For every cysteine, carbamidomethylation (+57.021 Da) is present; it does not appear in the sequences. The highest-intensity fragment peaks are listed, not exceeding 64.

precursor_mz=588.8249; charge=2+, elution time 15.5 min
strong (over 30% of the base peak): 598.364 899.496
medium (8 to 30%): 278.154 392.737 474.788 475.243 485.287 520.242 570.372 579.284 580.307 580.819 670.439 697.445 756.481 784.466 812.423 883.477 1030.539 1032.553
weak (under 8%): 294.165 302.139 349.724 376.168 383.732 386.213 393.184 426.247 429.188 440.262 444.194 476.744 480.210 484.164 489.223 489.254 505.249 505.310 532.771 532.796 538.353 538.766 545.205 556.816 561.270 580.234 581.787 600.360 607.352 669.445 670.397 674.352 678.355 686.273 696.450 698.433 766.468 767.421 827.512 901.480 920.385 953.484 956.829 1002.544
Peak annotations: 899.496 [b8], 598.364 [b5], 580.307 [prec-NH3²⁺], 485.287 [b4], 697.445 [b6], 392.737 [b7²⁺], 579.284 [y5], 1030.539 [b9], 570.372 [a5], 784.466 [b7], 278.154 [y2], 766.468 [b7-H2O], 1002.544 [y9-H2O], 480.210 [y4], 383.732 [b7-H2O²⁺], 669.445 [a6], 561.270 [y5-H2O], 386.213 [b3], 393.184 [y3], 674.352 [y6-H2O]
Ranked matches: {"RQTVIVSDMK": "near certain, 99%"}
Monoisotopic mass: 1175.6332 Da; Explained intensity: 53%; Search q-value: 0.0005; Neutral mass: 1175.635 Da

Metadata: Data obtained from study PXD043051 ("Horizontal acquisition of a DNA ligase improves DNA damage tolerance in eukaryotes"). The sample was obtained from Adineta vaga. Proteins were digested with trypsin. Acquired on timsTOF Pro.